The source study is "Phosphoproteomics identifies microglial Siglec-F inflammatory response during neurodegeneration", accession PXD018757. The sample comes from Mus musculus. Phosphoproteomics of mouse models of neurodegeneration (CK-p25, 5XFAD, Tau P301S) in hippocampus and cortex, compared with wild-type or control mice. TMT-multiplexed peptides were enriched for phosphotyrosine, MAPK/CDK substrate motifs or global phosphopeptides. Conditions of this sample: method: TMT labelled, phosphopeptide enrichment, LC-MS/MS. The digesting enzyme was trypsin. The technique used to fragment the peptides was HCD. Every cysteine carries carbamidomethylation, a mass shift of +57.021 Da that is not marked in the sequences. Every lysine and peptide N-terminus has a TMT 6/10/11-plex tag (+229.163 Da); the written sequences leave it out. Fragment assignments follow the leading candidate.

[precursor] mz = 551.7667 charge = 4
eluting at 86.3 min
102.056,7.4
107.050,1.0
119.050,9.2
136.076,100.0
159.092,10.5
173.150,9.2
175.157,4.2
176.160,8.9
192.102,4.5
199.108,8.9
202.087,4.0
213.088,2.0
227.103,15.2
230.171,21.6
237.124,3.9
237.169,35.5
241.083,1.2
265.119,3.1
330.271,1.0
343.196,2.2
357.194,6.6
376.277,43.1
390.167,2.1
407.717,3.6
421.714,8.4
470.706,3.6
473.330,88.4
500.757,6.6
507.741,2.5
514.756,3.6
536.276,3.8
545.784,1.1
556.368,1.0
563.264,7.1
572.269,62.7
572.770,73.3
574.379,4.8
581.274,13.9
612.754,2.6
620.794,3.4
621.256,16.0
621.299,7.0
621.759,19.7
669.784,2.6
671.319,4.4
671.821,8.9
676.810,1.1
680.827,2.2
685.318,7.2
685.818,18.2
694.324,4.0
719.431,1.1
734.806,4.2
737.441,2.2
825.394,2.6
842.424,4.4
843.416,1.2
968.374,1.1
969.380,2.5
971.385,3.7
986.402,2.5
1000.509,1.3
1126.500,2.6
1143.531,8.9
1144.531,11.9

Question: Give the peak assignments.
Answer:
- 376.277: y1 +K
- 473.330: y2 +P
- 237.169: y2 2+
- 574.379: y3 +T
- 737.441: y4 +Y
- 470.706: b5 2+
- 621.256: b7 2+ +WD
- 669.784: b8 2+ +P
- 556.368: y3-H2O
- 719.431: y4-H2O
- 357.194: b4-H3PO4 2+
- 842.424: b5-H3PO4
- 421.714: b5-H3PO4 2+
- 514.756: b6-H3PO4 2+
- 1143.531: b7-H3PO4
- 572.269: b7-H3PO4 2+
- 620.794: b8-H3PO4 2+
- 685.318: b9-H3PO4 2+
- 199.108: internal TP
- 213.088: internal DP
- 227.103: internal PE
- 237.124: internal YT-CO
- 265.119: internal YT
- 390.167: internal PEY
- 102.056: imm(E)
- 136.076: imm(Y)
- 159.092: imm(W)
- 230.171: intact tag
- 572.770: b7-H3PO4 2+ iso1
- 621.759: b7 2+ iso1
- 1144.531: b7-H3PO4 iso1

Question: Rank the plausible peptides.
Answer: S(ph)REEEWDPEYTPK 0.99

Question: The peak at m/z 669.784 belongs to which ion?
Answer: The identity of the m/z 669.784 peak is b8 2+: the first 8 residues (SREEEWDP), charge 2+.

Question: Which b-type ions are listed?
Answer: b5, b7 and b8.